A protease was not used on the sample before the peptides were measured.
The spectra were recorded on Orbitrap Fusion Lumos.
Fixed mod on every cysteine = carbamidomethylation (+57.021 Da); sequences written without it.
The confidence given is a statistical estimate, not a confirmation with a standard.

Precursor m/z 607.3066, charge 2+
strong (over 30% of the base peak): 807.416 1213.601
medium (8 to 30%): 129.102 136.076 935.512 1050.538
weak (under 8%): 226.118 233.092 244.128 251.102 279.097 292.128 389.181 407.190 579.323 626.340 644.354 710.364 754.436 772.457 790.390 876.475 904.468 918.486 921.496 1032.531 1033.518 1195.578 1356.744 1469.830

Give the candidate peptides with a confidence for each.
YDKPMRIQY
Reliability: almost certain
Close rivals: none in contention

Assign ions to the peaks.
136.076 (Y immonium) | 244.128 (internal DK) | 251.102 (a2) | 279.097 (b2) | 292.128 (y2-H2O) | 389.181 (b3-H2O) | 407.190 (b3) | 579.323 (y4) | 626.340 (internal PMRIQ) | 710.364 (y5) | 790.390 (y6-NH3) | 807.416 (y6) | 876.475 (a7) | 904.468 (b7) | 918.486 (y7-NH3) | 935.512 (y7) | 1032.531 (b8) | 1033.518 (y8-NH3) | 1050.538 (y8) | 1213.601 (prec)

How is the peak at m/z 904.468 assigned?
m/z: 904.468 | Ion: b7 | Description: the first 7 residues (YDKPMRI), charge 1+

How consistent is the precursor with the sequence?
Referenced to the computed m/z of 607.3053, the error is +2.1 ppm.

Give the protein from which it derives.
U1 small nuclear ribonucleoprotein A (SNRPA, P09012, Homo sapiens), residues 78 to 86.

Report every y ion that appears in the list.
y4, y5, y6, y7 and y8.